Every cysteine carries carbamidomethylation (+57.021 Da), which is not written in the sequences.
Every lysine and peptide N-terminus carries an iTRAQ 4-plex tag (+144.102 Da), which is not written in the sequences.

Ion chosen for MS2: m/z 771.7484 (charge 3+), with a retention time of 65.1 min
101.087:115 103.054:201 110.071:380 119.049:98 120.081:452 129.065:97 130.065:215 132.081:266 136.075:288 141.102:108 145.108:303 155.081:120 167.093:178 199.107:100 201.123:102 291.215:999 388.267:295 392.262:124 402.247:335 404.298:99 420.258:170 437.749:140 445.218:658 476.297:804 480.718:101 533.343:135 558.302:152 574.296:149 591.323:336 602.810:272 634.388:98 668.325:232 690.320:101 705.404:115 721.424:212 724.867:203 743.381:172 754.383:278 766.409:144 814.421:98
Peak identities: y1 291.215 | b3 445.218 | Imm-H 110.071 | y2-H2O 402.247 | tag ion 145.108 | y5 721.424 | b6 743.381 | y2 420.258 | b4 558.302 | y3 533.343 | b7 814.421 | y4 634.388
Sequences that fit:
* GQDLGQAVLDAGHSVSTLEK (confidence 0.90)
Monoisotopic mass: 2312.2216 Da
Precursor mass error: +0.8 ppm
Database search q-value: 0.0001
Protein: Laminin subunit alpha-5 (LAMA5, O15230)
Protein positions: 2669-2688
Protein's organism: Homo sapiens
Observed mass: 2312.223 Da
Order taken from the database: G1-D3, G5-Q6, V8-V15

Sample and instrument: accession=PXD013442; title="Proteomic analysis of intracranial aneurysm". Sample species: Homo sapiens. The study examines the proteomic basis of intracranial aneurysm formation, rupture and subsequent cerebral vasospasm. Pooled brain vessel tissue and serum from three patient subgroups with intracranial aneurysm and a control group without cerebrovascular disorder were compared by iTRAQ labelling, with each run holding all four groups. Conditions of this sample: material: brain vessel tissue; groups in itraq mix: control and three intracranial aneurysm subgroups (pooled). The proteins underwent trypsin digestion. Fragmentation by HCD; spectra measured on LTQ Orbitrap.